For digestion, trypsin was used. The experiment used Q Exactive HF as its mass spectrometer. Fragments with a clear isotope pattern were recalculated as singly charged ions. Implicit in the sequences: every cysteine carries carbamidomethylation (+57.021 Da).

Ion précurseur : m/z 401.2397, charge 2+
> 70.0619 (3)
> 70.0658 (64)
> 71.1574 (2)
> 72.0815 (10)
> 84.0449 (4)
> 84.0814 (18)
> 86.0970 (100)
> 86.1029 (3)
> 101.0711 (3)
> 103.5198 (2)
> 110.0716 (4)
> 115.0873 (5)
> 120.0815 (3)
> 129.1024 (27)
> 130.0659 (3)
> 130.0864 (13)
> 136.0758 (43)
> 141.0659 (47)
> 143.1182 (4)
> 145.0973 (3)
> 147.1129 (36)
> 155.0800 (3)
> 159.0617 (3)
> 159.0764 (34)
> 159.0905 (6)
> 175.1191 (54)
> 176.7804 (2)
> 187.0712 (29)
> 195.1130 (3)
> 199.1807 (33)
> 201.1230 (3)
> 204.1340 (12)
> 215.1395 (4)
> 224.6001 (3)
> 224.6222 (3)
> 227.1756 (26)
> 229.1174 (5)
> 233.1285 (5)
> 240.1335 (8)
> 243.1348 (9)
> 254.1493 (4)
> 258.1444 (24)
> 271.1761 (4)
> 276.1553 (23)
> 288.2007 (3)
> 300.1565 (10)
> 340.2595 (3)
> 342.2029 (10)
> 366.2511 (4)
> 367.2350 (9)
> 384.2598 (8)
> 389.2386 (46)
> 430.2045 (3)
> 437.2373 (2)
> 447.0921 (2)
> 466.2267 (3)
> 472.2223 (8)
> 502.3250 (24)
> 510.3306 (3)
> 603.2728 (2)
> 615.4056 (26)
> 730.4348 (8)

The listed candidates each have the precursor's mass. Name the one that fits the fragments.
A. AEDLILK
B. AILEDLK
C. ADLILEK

C

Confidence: 0.99
Peak assignments:
immonium E-H2O: 84.0449
immonium K-NH3: 84.0814
immonium L/I: 86.0970
y1-H2O: 129.1024
y1-NH3: 130.0864
y1: 147.1129
a2: 159.0764
b2: 187.0712
internal-LI-CO: 199.1807
internal-DL-CO: 201.1230
internal-LE-CO: 215.1395
internal-LI: 227.1756
internal-DL: 229.1174
internal-LE: 243.1348
y2-H2O: 258.1444
y2: 276.1553
b3: 300.1565
internal-LIL: 340.2595
internal-DLI: 342.2029
y3: 389.2386
y4: 502.3250
y5: 615.4056
y6: 730.4348